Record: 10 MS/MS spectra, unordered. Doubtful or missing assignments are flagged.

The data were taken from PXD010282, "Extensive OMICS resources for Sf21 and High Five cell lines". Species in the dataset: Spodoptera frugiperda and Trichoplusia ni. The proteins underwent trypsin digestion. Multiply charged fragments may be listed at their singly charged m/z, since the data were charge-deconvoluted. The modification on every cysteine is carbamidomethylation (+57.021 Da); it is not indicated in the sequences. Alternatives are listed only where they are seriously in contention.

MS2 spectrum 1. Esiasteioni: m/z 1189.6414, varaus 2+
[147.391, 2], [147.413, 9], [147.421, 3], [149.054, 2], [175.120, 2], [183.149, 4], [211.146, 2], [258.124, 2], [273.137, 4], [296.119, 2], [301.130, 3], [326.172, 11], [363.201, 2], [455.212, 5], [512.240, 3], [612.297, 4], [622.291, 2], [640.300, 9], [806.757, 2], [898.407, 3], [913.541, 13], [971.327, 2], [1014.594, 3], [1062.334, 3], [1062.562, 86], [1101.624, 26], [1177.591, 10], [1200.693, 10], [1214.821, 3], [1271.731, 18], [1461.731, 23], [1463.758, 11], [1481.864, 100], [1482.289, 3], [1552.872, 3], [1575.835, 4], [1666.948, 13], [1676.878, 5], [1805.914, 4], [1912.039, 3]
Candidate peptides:
  AWPLDEGGAPIAVSTPLSQTLVR, probability 0.90
Mods: none | Calculated monoisotopic mass: 2377.2642 Da | Cleavages seen: 9 of 22 | Neutral mass: 2377.268 Da
Fragment ions: 175.120 [y1] | 183.149 [internal PL-CO] | 211.146 [internal PL] | 258.124 [b2] | 326.172 [internal PLD] | 455.212 [internal PLDE] | 913.541 [y8] | 1014.594 [y9] | 1101.624 [y10] | 1200.693 [y11] | 1271.731 [y12] | 1481.864 [y14] | 1666.948 [y17]

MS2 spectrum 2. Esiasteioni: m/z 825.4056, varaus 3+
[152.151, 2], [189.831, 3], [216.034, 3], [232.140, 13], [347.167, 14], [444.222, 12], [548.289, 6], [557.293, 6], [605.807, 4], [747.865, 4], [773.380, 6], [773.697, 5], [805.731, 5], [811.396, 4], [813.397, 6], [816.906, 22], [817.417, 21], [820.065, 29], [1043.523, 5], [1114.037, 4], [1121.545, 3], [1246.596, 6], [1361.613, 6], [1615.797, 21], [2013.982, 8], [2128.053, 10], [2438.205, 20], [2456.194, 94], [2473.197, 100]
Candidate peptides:
  SAERPPADPLPDDLPRDERN(+0.98)GR, probability 0.50
Neutral mass: 2473.195 Da
Fragment ions: 232.140 [y2] | 347.167 [y3] | 444.222 [b4] | 548.289 [y9-H2O++] | 557.293 [y9++] | 605.807 [y10-H2O++] | 816.906 [y14-H2O++] | 1246.596 [b12] | 1361.613 [b13] | 2013.982 [y18-NH3] | 2128.053 [b19]

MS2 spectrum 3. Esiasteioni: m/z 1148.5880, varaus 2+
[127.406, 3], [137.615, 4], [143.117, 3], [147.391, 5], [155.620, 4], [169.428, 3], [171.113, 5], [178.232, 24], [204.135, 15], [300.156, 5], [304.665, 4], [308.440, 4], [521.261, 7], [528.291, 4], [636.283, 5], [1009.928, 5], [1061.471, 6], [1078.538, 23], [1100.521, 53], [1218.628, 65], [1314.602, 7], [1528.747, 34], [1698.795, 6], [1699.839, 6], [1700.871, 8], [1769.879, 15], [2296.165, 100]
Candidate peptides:
  AVENLAGITLVDPVFVDTSEGK with a sodium ion in place of a proton (+21.982 Da); the site is not settled, probability 0.40
Neutral mass: 2295.161 Da
Fragment ions: 143.117 [a2] | 171.113 [b2] | 204.135 [y2] | 300.156 [b3] | 521.261 [y5] | 636.283 [y6] | 1078.538 [y10] | 1218.628 [b12] | 1314.602 [y12] | 1528.747 [y14] | 1769.879 [y17] | 2296.165 [precursor]

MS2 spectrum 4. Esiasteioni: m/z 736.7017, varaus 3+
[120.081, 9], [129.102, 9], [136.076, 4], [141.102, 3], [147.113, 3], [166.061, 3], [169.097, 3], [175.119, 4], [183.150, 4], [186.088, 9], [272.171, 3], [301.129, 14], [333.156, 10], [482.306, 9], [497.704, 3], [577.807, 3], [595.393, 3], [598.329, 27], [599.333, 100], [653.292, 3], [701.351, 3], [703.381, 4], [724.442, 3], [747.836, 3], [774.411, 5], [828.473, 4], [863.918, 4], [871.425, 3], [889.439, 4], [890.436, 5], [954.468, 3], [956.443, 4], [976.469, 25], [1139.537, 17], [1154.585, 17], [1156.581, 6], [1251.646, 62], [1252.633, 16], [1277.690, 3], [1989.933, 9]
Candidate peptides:
  YHNEHFKPPSMDELPIPR via the M+1 peak, probability 0.90
Mods: none | Calculated monoisotopic mass: 2206.0630 Da | Cleavages seen: 8 of 17 | Neutral mass: 2207.083 Da (M+1 peak)
Fragment ions: 120.081 [Imm-F] | 136.076 [Imm-Y] | 175.119 [y1] | 272.171 [y2] | 301.129 [b2] | 482.306 [y4] | 577.807 [y10++] | 595.393 [y5] | 724.442 [y6] | 956.443 [b7] | 1154.585 [y10] | 1251.646 [y11]

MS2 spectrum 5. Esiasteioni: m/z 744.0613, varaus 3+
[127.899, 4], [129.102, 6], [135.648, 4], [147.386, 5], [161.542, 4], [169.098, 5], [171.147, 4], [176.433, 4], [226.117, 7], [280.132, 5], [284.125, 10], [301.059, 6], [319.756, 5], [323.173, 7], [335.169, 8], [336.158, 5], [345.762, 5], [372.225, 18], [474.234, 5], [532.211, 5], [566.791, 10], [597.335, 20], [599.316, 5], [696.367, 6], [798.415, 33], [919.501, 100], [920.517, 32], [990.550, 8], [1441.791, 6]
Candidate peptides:
  QPVPGGYVPATTAAPPQPQPQK via the M+1 peak, probability 0.90
Mods: none | Calculated monoisotopic mass: 2228.1590 Da | Cleavages seen: 5 of 21 | Neutral mass: 2229.162 Da (M+1 peak)
Fragment ions: 129.102 [y1-H2O] | 169.098 [internal PA] | 226.117 [b2] | 323.173 [internal PPQ] | 372.225 [y3] | 474.234 [internal PGGYV] | 597.335 [y5] | 798.415 [b8] | 919.501 [y8]

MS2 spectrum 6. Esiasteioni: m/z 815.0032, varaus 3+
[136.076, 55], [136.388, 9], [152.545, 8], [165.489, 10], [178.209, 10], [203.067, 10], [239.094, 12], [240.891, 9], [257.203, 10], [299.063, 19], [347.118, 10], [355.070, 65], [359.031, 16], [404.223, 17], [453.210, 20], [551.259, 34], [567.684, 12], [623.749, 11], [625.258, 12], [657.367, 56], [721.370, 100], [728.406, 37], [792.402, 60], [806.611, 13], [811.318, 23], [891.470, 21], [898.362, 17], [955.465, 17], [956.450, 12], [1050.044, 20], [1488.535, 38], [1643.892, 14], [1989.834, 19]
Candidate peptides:
  HSLN(+0.98)GDDASGSDSDEYAGLM(+15.99)TQR, probability 0.85
Mods: deamidation on N4 and oxidation on M20 | Calculated monoisotopic mass: 2441.9877 Da | Cleavages seen: 9 of 22 | Neutral mass: 2441.988 Da
Fragment ions: 136.076 [Imm-Y] | 203.067 [internal SD] | 347.118 [internal SGSD] | 404.223 [y3] | 453.210 [b4] | 551.259 [y4] | 625.258 [b6] | 657.367 [y6-CH4SO] | 721.370 [y6] | 728.406 [y7-CH4SO] | 792.402 [y7] | 811.318 [b8] | 891.470 [y8-CH4SO] | 898.362 [b9] | 955.465 [y8] | 1488.535 [b15]

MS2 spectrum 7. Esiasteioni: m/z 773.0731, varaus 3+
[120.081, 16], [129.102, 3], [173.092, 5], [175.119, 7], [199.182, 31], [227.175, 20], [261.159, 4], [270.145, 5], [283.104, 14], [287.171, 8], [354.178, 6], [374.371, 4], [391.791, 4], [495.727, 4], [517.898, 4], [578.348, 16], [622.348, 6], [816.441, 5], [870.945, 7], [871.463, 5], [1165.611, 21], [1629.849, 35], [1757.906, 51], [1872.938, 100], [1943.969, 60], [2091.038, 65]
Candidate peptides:
  LLFAN(+0.98)QTEEDILLRNELER, probability 0.70
  LLFANQ(+0.98)TEEDILLRNELER, probability 0.10
Neutral mass: 2316.197 Da
Fragment ions (top candidate): 120.081 [Imm-F] | 175.119 [y1] | 199.182 [a2] | 227.175 [b2] | 261.159 [internal LF] | 578.348 [y9++] | 816.441 [y6] | 870.945 [y14-NH3++] | 1629.849 [y13] | 1757.906 [y14] | 1872.938 [y15] | 1943.969 [y16] | 2091.038 [y17]

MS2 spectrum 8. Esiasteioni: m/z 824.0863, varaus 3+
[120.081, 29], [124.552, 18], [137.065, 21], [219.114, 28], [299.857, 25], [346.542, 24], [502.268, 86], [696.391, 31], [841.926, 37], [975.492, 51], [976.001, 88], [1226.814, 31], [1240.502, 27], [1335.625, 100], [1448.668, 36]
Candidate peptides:
  FATTVPGIYAIGDCIHGPMLAHK via the M+1 peak, probability 0.60
Neutral mass: 2469.237 Da (M+1 peak)
Fragment ions: 120.081 [Imm-F] | 219.114 [b2] | 502.268 [b5-H2O] | 696.391 [y6] | 841.926 [y15++] | 975.492 [y18++] | 976.001 [y18++ isotope] | 1335.625 [y12] | 1448.668 [b14-H2O]

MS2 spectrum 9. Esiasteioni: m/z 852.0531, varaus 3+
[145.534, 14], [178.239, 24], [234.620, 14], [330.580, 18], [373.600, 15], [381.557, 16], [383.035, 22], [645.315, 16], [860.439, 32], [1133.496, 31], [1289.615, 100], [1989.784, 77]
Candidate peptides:
  DSQTDKIEDTMPSNMNNEEVKK via the M+1 peak, probability 0.60
Neutral mass: 2553.137 Da (M+1 peak)
Fragment ions: 645.315 [y11++] | 860.439 [y7] | 1133.496 [b10] | 1289.615 [y11]

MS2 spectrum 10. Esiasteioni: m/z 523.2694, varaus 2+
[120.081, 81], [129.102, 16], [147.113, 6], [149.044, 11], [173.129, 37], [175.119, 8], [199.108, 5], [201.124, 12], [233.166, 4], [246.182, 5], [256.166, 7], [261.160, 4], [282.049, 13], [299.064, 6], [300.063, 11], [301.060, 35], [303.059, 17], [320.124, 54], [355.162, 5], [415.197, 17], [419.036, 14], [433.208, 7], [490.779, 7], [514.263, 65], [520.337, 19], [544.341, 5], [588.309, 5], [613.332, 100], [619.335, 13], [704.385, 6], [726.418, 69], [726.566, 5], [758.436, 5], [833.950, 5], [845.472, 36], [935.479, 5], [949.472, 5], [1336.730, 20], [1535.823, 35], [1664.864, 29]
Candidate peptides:
  DGFLVVN(-17.03)GNK, probability 0.55
  DGFLVVNGN(-17.03)K, probability 0.15
Neutral mass: 1044.524 Da
Fragment ions (top candidate): 120.081 [Imm-F] | 129.102 [y1-H2O] | 147.113 [y1] | 261.160 [y2] | 320.124 [b3] | 415.197 [y4] | 433.208 [b4] | 514.263 [y5] | 613.332 [y6] | 726.418 [y7]